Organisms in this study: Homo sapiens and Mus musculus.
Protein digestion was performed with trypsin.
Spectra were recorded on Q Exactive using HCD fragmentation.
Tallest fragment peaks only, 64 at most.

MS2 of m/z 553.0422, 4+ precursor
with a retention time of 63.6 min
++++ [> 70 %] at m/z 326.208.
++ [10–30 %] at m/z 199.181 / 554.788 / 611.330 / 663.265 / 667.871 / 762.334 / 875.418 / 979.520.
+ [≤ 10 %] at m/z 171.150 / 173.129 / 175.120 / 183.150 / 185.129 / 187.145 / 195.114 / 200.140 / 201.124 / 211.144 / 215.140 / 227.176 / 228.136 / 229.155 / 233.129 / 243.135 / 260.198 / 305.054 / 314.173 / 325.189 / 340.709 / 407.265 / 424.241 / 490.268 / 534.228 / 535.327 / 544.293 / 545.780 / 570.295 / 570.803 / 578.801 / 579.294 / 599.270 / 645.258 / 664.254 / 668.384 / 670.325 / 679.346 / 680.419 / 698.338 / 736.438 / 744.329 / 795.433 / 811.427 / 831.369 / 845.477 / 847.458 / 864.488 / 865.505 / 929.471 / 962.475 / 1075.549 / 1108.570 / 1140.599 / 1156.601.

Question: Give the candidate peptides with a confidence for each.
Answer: KM[Oxidation]EEEVLLLEDQNSKFIK
Confidence: firm

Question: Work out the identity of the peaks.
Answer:
ion	m/z
b6	762.334
y10++	611.330
b5	663.265
b7	875.418
y9++	554.788
y11++	667.871
y8	979.520
y9	1108.570
y9-H2O++	545.780
y8++	490.268
b6-CH4SO	698.338
y3	407.265
b5-CH4SO	599.270
y7-NH3	847.458
y6	736.438
b5-H2O	645.258
b7-CH4SO	811.427
b4	534.228
y2	260.198
y7-NH3++	424.241
y7	864.488
b6-H2O	744.329

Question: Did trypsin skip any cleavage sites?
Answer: The peptide has 2, after K1 and K15.

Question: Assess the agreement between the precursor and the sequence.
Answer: The calculated value is m/z 553.0410, and the resulting error is +2.2 ppm.

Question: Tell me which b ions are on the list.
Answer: b4, b5, b6 and b7.